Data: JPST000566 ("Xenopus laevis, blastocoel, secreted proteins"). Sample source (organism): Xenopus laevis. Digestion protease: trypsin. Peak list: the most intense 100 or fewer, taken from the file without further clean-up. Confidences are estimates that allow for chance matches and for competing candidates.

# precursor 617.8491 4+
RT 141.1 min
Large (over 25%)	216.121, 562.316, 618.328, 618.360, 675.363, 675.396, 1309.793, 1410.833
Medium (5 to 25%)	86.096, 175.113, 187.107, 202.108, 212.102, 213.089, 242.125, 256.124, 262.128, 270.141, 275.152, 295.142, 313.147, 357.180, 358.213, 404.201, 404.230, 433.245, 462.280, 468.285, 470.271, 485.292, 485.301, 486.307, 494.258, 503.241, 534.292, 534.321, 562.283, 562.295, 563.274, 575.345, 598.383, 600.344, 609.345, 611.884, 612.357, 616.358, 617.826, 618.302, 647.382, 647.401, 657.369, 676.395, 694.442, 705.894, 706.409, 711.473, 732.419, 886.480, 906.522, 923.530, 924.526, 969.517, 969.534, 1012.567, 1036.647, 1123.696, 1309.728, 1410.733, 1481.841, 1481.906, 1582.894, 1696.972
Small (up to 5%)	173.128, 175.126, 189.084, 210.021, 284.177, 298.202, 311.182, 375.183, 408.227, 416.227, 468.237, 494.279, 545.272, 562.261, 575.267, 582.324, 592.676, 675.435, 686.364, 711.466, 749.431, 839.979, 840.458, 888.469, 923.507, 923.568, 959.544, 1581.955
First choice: RYLELPNTATSVSIPDLLPGRR [99%]
PTMs: none
Calculated monoisotopic mass: 2467.3547 Da
Precursor error: +5.1 ppm
Protein: Fibronectin (LOC121393057, A0A1L8EWN9)
Organism: Xenopus laevis
Assigned peaks: 675.396 is b5, 1410.833 is y13, 562.316 is y10++, 886.480 is b7, 562.295 is b4, 1123.696 is y10, 86.096 is Imm-L/I, 923.530 is y8, 1481.841 is y14, 462.280 is y8++, 647.382 is a5, 676.395 is b5 13C, 705.894 is y13++, 1036.647 is y9, 295.142 is internal PNT-H2O, 1582.894 is y15, 611.884 is y11++, 433.245 is b3, 1309.728 is y12, 969.517 is b8-H2O, 906.522 is y8-NH3, 1696.972 is y16, 313.147 is internal PNT, 732.419 is y14-H2O++, 924.526 is y8 13C, 694.442 is y6-NH3, 657.369 is b5-H2O, 494.258 is b8++, 485.292 is y4, 175.113 is y1, 468.285 is y4-NH3, 598.383 is y5, 888.469 is y17-H2O++, 311.182 is internal PGR, 839.979 is y16-H2O++, 840.458 is y16-NH3++, 711.466 is y6, 416.227 is b3-NH3, 375.183 is internal TSVS, 545.272 is b4-NH3